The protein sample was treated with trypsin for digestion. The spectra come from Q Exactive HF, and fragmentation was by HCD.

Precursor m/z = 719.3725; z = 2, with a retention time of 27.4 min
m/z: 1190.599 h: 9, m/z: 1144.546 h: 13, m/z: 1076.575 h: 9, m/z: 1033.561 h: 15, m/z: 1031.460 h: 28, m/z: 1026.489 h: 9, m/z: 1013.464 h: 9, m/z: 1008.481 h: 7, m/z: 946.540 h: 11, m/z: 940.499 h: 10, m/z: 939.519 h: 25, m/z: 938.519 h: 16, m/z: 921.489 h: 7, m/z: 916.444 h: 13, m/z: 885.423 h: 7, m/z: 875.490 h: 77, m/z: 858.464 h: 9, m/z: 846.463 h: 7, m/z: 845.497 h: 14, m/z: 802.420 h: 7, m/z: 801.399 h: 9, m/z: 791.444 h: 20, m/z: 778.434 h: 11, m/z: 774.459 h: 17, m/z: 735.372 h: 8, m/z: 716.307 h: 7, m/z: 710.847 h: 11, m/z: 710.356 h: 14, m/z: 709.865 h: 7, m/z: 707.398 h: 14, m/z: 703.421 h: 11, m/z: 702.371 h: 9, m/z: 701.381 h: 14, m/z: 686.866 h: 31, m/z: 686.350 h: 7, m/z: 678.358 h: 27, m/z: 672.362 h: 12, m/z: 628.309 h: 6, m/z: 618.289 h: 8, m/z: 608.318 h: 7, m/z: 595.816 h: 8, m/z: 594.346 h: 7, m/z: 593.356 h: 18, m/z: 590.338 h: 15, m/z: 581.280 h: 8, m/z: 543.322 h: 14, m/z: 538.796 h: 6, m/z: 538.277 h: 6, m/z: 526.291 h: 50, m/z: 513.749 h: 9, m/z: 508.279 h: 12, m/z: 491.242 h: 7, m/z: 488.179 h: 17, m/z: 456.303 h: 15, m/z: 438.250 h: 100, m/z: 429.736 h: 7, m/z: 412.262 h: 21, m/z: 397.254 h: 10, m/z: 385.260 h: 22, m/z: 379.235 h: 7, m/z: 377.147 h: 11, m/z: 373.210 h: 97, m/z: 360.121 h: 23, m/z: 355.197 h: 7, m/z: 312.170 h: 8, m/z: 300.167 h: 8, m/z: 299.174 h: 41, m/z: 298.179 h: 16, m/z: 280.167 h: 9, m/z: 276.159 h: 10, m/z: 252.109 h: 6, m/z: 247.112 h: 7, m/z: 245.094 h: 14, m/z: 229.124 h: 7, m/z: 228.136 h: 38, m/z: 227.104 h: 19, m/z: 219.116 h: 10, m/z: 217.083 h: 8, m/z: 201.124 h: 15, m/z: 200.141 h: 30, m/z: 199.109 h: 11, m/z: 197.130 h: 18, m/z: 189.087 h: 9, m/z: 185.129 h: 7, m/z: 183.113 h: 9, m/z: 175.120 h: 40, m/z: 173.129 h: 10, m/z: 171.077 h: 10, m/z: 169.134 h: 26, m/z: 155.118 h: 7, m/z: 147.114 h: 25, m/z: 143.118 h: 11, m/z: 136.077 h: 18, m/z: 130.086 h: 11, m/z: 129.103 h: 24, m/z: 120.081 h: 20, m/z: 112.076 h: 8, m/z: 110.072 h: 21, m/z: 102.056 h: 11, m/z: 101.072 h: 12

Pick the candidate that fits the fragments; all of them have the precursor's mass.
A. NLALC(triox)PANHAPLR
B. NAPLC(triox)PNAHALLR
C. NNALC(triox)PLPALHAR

Select A (NLALC(triox)PANHAPLR). Totals of matched b and y ions: 12 for A, 1 for B and 1 for C.

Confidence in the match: high
What each peak is: 438.250 y8^2+; 875.490 y8; 299.174 b3; 175.120 y1; 228.136 b2; 200.141 a2; 385.260 y3; 110.072 H immonium; 412.262 b4; 593.356 y5; 456.303 y4; 707.398 y6; 778.434 y7; 1026.489 y9; 513.749 y9^2+; 858.464 y8-17; 429.736 y8-17^2+; 491.242 PANHA internal